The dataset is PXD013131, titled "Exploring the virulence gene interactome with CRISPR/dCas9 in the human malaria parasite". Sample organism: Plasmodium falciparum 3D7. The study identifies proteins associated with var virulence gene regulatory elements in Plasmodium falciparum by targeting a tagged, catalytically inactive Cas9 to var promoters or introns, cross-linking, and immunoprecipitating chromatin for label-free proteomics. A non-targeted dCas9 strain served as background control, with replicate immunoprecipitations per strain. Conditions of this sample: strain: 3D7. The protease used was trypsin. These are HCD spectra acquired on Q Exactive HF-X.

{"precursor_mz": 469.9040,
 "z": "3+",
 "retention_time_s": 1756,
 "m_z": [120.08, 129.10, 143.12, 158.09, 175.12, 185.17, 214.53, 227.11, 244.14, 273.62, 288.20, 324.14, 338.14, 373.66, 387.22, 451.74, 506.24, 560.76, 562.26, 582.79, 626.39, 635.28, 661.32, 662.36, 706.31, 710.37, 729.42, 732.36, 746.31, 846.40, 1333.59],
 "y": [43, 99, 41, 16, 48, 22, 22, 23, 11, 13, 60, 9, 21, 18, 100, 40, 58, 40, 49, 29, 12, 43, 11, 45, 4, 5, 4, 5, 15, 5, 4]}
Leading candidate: SRFDEAREELR
Confidence: 0.99
Other candidates: none found
Modified residues: none | Molecular formula: C58H94N20O21 | Mass error: -0.0 ppm | Backbone bonds with an ion: 6 of 10 | Observed mass: 1406.690 Da | Residues whose order the peaks leave open: S1-R2, F3-D4, R7-E9
Marked peaks: 175.12 is y1 +R; 288.20 is y2 +L; 387.22 is y6(2+); 451.74 is y7(2+) +E; 582.79 is y9(2+) +FD; 244.14 is b2 +SR; 506.24 is b4 +FD; 635.28 is b5 +E; 706.31 is b6 +A; 560.76 is b9(2+) +REE; 158.09 is y1-NH3; 227.11 is b2-NH3; 120.08 is imm F